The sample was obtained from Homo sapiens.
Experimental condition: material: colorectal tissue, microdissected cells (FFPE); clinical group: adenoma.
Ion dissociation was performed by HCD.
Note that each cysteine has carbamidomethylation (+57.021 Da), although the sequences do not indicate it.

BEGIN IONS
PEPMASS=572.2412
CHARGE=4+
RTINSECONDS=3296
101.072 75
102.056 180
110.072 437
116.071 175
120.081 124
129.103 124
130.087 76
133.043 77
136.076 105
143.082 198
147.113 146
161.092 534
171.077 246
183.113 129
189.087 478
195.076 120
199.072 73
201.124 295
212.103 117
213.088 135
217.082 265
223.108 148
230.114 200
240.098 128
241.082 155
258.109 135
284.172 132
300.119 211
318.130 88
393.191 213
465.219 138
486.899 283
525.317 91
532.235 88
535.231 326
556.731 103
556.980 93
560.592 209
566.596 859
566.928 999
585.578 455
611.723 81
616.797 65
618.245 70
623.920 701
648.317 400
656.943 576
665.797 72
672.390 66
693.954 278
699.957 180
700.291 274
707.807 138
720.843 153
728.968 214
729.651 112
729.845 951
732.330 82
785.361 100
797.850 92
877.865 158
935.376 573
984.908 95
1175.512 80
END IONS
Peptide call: TSEVN[Deamidated]CYRCGESGHLAREC (confidence 99%)
PTMs: deamidation on N5; Molecular formula: C89H140N30O35S3; Intensity explained: 49%; Measured neutral mass: 2284.936 Da
Fragment assignments: 535.231 (y(4)), 648.317 (y(5)), 393.191 (y(6)++), 465.219 (y(8)++), 797.850 (y(13)++), 877.865 (y(14)++), 585.578 (y(14)+++), 935.376 (y(15)++), 623.920 (y(15)+++), 984.908 (y(16)++), 656.943 (y(16)+++), 699.957 (y(17)+++), 728.968 (y(18)+++), 189.087 (b(2)), 318.130 (b(3)), 707.807 (y(12)-NH3++), 171.077 (b(2)-H2O), 300.119 (b(3)-H2O), 161.092 (a(2)), 199.072 (internal SE-H2O), 217.082 (internal SE), 102.056 (immonium E), 110.072 (immonium H), 133.043 (immonium C(cam)), 136.076 (immonium Y), 700.291 (y(17)+++ 13C)